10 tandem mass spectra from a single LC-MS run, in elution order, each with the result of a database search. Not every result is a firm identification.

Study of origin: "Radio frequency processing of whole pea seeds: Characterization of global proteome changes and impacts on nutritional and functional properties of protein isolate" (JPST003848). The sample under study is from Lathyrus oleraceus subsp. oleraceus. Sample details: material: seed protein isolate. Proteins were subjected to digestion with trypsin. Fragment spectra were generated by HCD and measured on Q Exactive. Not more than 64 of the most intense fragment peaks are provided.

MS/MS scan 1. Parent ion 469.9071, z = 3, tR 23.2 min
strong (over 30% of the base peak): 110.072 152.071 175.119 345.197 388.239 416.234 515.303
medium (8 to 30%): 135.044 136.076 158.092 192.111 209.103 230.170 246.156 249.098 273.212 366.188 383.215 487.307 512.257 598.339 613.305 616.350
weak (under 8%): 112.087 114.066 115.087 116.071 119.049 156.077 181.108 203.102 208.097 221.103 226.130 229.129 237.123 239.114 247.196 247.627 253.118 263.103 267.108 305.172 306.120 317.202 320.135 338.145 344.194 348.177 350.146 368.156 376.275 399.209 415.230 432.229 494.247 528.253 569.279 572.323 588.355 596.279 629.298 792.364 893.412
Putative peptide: unidentified

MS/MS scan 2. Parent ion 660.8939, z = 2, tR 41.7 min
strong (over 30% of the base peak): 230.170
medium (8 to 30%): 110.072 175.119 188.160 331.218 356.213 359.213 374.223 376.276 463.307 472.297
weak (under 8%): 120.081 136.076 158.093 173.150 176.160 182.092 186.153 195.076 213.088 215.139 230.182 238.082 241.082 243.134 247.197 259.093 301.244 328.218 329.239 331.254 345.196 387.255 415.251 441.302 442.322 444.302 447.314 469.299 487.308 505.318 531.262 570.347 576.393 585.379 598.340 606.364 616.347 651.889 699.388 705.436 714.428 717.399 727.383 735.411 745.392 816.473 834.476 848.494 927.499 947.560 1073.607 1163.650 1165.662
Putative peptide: (+229.16)-EIIETEK(+229.16) picked at isotope +1 (confidence 99%)
Bonds covered: 6 of 6
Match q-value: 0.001
From protein: Glycosyltransferase (KIW84_012608, A0A9D5BI63)
Annotation:
intact tag	230.170
a1	331.218
b1	359.213
y1	376.276
a2	444.302
b2	472.297
y2-18	487.308
y2	505.318
b3	585.379
y3	606.364
b4	714.428
y4-18	717.399
y4	735.411
y5	848.494

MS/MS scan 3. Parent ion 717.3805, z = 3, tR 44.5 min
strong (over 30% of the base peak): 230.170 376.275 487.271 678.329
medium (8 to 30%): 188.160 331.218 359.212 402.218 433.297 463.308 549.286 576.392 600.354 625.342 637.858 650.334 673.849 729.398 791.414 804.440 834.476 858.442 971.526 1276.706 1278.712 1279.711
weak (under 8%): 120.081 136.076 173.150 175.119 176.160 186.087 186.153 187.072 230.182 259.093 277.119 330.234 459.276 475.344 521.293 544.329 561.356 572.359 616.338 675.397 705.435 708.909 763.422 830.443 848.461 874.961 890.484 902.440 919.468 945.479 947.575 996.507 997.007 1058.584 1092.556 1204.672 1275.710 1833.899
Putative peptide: (+229.16)-GDFELVGQRN(+0.98)ENQGK(+229.16) (confidence 99%)
Bonds covered: 11 of 14
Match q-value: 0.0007
Annotation:
imm F	120.081
intact tag	230.170
y1	376.275
b2	402.218
y2	433.297
a3	521.293
y3-17	544.329
b3	549.286
y3	561.356
b9(2+)	616.338
a4	650.334
b10(2+)	673.849
y4	675.397
b4	678.329
a5	763.422
b5	791.414
y5	804.440
y13(2+)	874.961
b6	890.484
y6-17	902.440
y6	919.468

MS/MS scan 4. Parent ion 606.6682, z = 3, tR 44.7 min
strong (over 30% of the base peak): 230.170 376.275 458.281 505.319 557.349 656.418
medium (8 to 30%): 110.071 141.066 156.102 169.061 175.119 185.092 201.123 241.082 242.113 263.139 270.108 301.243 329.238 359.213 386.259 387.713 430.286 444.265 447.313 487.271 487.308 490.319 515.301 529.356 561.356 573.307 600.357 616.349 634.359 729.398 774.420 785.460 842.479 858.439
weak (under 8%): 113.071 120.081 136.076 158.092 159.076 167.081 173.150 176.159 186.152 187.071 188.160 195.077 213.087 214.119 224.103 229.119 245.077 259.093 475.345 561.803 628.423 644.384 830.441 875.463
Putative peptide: (+229.16)-VEVVEGTTGT(-18.01)EEK(+229.16) (confidence 75%) / (+229.16)-VEVVEGTTGTE(-18.01)EK(+229.16) (confidence 10%) / (+229.16)-VEVVEGTT(-18.01)GTEEK(+229.16) (confidence 5%)
Same sequence; the site is what is uncertain.
From protein: Dehydrin (KIW84_050139, A0A9D5AE83)
Annotation, taking the likeliest candidate:
internal GT(-18.01)-28	113.071
internal GT(-18.01)	141.066
internal GT	159.076
internal EG-18	169.061
internal T(-18.01)E-28	185.092
internal EG	187.071
internal T(-18.01)E-18	195.077
internal EV-28	201.123
internal T(-18.01)E	213.087
internal TGT(-18.01)-18	224.103
internal EV	229.119
intact tag	230.170
internal EE-18	241.082
internal TGT(-18.01)	242.113
internal EE	259.093
internal GT(-18.01)E	270.108
a1	301.243
b1	329.238
y1	376.275
y5(2+)	387.713
a2	430.286
b2	458.281
y2-18	487.308
y2	505.319
a3	529.356
b3	557.349
y3-18	616.349
a4	628.423
y3	634.359
b4	656.418
y5	774.420
b5	785.460
b6	842.479
y6-17	858.439
y6	875.463

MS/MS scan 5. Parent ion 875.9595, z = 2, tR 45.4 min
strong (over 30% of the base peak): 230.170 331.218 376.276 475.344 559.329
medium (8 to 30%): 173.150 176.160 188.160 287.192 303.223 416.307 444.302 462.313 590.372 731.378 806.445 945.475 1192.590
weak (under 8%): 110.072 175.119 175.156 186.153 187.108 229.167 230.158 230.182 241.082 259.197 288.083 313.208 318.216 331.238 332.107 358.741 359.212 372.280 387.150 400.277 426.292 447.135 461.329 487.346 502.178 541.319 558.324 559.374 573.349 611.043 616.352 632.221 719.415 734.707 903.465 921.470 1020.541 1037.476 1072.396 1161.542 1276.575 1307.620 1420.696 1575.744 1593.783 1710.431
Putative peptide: (+229.16)-TLN(+0.98)GDVDSEDVK(+229.16) (confidence 99%)
Bonds covered: 11 of 11
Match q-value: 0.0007
Annotation:
intact tag	230.170
internal N(+0.98)GD	288.083
a1	303.223
b1	331.218
internal DSE	332.107
y1	376.276
internal N(+0.98)GDV	387.150
a2	416.307
b2-18	426.292
b2	444.302
internal DSED	447.135
y2	475.344
b3-18	541.319
b3	559.329
y3-17	573.349
y3	590.372
b4	616.352
y4	719.415
b5	731.378
y5	806.445
y6-18	903.465
y6	921.470
b7	945.475
y7	1020.541
b9	1161.542
y9	1192.590
b10	1276.575
y10	1307.620
y11	1420.696

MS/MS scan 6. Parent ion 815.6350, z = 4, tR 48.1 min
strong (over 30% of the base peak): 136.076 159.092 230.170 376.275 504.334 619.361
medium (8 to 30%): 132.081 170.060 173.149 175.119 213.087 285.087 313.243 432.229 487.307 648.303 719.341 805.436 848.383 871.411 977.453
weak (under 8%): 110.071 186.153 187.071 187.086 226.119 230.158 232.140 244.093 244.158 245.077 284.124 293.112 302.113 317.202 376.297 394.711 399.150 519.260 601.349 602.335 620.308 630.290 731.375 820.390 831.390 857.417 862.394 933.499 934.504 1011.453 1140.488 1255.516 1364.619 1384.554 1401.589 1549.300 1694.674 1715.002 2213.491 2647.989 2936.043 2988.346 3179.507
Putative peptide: (+229.16)-SDSEAEYEDEK(+229.16)PDADGEGAWDQK(+229.16) picked at isotope +1 (confidence 99%)
Bonds covered: 17 of 22
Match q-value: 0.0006
From protein: Eukaryotic translation initiation factor 3 subunit C (KIW84_015904, A0A9D5BS69)
Annotation:
imm Y	136.076
imm W	159.092
internal DA	187.071
internal PD	213.087
intact tag	230.170
internal DQ	244.093
y2-17(2+)	244.158
internal ED	245.077
internal PDA	284.124
internal EY	293.112
internal WD	302.113
b1	317.202
y1	376.275
y4-17(2+)	394.711
internal PDAD	399.150
b2	432.229
y2-17	487.307
y2	504.334
b3	519.260
y3-18	601.349
y3-17	602.335
y3	619.361
a4	620.308
b4-18	630.290
b4	648.303
b5	719.341
internal EDEK(+229.16)	731.375
y4	805.436
a6	820.390
b6	848.383
b11(2+)	871.411
y6	933.499
y6 isotope	934.504
b13(2+)	977.453
b7	1011.453
b8	1140.488
b9	1255.516
b10	1384.554

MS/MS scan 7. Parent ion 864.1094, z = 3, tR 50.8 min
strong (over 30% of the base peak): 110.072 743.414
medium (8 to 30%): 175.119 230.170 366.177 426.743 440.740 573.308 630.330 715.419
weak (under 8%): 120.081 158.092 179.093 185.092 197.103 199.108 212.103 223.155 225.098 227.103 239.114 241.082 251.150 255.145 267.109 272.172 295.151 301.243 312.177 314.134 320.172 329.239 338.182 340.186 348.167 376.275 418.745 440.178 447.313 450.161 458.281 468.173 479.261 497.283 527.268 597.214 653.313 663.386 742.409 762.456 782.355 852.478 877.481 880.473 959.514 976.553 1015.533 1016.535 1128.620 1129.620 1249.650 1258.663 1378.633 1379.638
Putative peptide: (+229.16)-LDLARERGAFTPNSTGNQNSGR (confidence 35%)
Annotation:
imm F	120.081
y1-17	158.092
y1	175.119
intact tag	230.170
b2	458.281
b17(2+)	1015.533
y13	1379.638

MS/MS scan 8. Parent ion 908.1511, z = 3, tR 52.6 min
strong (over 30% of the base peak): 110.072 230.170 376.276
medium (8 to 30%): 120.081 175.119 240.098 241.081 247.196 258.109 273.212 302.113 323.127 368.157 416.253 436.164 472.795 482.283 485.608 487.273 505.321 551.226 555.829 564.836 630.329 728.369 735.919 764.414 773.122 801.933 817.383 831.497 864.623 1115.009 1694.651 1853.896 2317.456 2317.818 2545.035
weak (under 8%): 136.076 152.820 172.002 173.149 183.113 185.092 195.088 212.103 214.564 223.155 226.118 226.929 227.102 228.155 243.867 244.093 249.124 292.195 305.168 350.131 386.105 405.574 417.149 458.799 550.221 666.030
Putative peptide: (+229.16)-DK(+229.16)EIPSVQDEEVEQMEK(+229.16) picked at isotope +2 (confidence 90%)
Bonds covered: 7 of 16
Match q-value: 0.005
From protein: Tr-type G domain-containing protein (KIW84_070137, A0A9D4VGN8)
Annotation:
intact tag	230.170
y1	376.276
b3(2+)	416.253
b4(2+)	472.795
y2	505.321
b6-18(2+)	555.829
b6(2+)	564.836
b9(2+)	735.919
y4	764.414
b3	831.497

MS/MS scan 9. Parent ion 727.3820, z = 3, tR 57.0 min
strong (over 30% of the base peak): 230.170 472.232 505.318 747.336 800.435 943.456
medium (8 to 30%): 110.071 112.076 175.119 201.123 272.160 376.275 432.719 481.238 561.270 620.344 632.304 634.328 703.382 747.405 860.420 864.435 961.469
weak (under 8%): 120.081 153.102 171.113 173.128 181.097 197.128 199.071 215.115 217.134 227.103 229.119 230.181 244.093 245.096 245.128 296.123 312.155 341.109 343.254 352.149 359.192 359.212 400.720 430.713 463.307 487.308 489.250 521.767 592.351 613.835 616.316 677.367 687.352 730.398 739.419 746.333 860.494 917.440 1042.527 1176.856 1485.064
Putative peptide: (+229.16)-ESDADITVAALPM(+15.99)DEK(+229.16) picked at isotope +1 (confidence 85%) / (+229.16)-ESDADITVAALP(+15.99)MDEK(+229.16) picked at isotope +1 (confidence 10%)
Same sequence; the site is what is uncertain.
Bonds covered: 10 of 15
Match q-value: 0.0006
From protein: Glucose-1-phosphate adenylyltransferase (agpS2, Q43816)
Annotation, taking the likeliest candidate:
internal VA	171.113
internal TV-28	173.128
internal TV	201.123
internal DI	229.119
intact tag	230.170
internal PM(+15.99)	245.096
internal TVA	272.160
b1	359.212
y1	376.275
y5-64(2+)	400.720
y5(2+)	432.719
y2-18	487.308
y2	505.318
b3	561.270
y3	620.344
b4	632.304
y4-64	703.382
b5	747.336
y5-64	800.435
b6	860.420
y5	864.435
b7-18	943.456
b7	961.469
b8-18	1042.527

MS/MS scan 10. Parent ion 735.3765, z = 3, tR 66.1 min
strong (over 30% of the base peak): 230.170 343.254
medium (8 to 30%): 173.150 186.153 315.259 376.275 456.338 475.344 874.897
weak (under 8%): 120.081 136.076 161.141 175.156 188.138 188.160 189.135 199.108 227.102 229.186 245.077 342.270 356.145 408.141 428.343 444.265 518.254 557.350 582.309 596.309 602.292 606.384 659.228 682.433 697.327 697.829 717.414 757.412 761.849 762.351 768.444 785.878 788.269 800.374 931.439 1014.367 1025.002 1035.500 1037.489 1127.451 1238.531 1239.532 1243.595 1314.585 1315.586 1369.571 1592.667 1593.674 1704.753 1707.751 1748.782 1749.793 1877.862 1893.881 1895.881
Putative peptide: (+229.16)-LLPEEGTAEYDEMVK(+229.16) plus a sodium ion in place of a proton (+21.982 Da), site not determined (confidence 90%)
Annotation:
imm Y	136.076
internal PE-28	199.108
internal PE	227.102
intact tag	230.170
a1	315.259
b1	343.254
internal PEE	356.145
y1	376.275
internal EYD	408.141
a2	428.343
b2	456.338
y2	475.344
y6(2+)	518.254
y3	606.384
b4	682.433
y10(2+)	697.327
y10(2+) isotope	697.829
y4	757.412
y11(2+)	761.849
y11(2+) isotope	762.351
y13(2+)	874.897
y14(2+)	931.439
y6	1035.500
y13	1748.782
y13 isotope	1749.793